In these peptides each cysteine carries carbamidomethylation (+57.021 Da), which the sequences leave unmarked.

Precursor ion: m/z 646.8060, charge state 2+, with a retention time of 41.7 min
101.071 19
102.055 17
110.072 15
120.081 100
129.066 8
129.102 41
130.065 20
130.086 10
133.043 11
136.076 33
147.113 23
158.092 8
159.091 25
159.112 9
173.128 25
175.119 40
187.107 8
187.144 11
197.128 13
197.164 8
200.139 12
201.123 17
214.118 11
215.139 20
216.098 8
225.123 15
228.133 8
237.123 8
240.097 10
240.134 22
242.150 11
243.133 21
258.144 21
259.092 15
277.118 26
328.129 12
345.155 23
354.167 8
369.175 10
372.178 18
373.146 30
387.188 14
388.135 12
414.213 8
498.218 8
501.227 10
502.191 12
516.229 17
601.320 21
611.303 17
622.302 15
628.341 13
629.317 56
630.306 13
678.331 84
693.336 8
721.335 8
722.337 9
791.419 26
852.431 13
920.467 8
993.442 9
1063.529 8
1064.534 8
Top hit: (-17.03)-QNFEIGNNFAR
How sure: fairly high, 90%
Modified residues: cyclisation to pyroglutamate on the N-terminus | Chemical formula: C57H81N17O18 | Theoretical neutral mass: 1291.5945 Da | Mass error: +2.2 ppm | Matched intensity: 31% | Backbone bonds with an ion: 4 of 10 | Organism: Homo sapiens | Order not fixed by the main ion series: Q1-F3, G6-A10
Explained peaks:
101.071: immonium Q
102.055: immonium E
120.081: immonium F
158.092: y1-NH3
175.119: y1
345.155: a3
373.146: b3
502.191: b4
678.331: y6
791.419: y7
920.467: y8

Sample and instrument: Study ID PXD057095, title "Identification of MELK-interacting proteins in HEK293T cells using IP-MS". Biological source: Homo sapiens. Sample details: strain: HEK293T; material: cell lysate; extract: anti-FLAG immunoprecipitate, 3×FLAG peptide eluate; time: 48 h after transfection. Digestion: trypsin. Tandem mass spectra were obtained on Q Exactive HF by means of HCD fragmentation.